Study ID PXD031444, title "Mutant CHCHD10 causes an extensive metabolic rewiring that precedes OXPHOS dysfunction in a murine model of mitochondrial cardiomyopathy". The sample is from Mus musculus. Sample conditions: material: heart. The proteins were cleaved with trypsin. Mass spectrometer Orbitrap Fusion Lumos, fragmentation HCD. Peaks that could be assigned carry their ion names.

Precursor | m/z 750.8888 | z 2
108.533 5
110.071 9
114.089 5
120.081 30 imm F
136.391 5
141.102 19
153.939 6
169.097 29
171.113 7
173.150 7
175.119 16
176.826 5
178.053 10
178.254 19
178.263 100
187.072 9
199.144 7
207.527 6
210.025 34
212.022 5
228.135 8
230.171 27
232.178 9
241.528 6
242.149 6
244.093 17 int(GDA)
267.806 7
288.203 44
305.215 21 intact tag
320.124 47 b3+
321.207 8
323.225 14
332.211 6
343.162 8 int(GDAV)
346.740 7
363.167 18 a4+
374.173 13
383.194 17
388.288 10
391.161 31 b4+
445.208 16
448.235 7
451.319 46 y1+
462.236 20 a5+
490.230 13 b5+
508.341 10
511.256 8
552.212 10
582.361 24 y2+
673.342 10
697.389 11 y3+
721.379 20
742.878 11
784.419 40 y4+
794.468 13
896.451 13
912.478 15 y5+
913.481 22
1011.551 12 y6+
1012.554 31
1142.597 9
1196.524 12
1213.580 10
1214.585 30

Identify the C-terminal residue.
K = lysine.

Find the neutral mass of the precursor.
Applying (m/z − 1.00728) × 2 yields 1499.763 Da.

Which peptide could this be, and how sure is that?
FGDAVVQSDMK[TMTpro] (confidence 0.99)